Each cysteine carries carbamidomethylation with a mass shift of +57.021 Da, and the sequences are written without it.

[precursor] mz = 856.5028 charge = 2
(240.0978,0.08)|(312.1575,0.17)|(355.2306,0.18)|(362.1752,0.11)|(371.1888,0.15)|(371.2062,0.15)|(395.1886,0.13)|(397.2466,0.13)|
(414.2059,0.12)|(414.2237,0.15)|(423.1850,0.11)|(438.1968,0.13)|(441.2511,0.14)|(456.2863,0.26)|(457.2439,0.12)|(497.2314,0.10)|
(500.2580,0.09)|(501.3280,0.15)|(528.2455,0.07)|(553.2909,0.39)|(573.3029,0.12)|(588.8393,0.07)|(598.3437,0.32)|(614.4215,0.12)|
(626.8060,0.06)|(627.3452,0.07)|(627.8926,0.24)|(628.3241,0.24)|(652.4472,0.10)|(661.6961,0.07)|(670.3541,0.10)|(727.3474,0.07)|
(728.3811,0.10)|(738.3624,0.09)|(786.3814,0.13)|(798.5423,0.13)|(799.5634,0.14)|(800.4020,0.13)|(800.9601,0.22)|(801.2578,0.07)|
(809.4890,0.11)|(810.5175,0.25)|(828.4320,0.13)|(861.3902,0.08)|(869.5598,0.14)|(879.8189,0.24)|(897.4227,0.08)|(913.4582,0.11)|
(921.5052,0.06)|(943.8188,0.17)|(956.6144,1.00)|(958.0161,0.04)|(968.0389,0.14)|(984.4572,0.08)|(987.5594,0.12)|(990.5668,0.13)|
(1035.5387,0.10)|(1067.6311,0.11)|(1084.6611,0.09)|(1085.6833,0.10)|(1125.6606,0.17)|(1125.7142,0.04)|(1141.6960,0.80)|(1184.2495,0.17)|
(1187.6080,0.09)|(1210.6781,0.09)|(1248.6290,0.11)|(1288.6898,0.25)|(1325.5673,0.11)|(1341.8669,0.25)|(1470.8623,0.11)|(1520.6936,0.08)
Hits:
#1 LQESLGQSAAIIAALVK (confidence 99%)
PTMs: none; Calculated monoisotopic mass: 1710.9880 Da; Precursor error: +1.8 ppm; Backbone bonds with an ion: 8 of 16; Source protein: D-ribitol-5-phosphate cytidylyltransferase (Crppa, Q5RJG7); Location: 418-434; Residues the ladder does not order: L1-Q2, S8-A9, A10-I11, I12-K17
Annotation: int AALV (355.2306), b(3) (371.1888), b(5)-H2O (553.2909), y(6) (614.4215), y(13)++ (627.8926), b(6) (628.3241), y(8) (798.5423), b(9)-NH3 (897.4227), y(10) (956.6144), y(11)-NH3 (1067.6311), y(11) (1084.6611), y(12) (1141.6960), y(15) (1470.8623)

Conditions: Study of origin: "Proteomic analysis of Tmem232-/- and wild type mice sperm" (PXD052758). The sample is from Mus musculus. Cleavage enzyme: trypsin. The instrument used was timsTOF Pro. Fragment peaks have been charge-reduced to 1+ wherever their charge could be determined.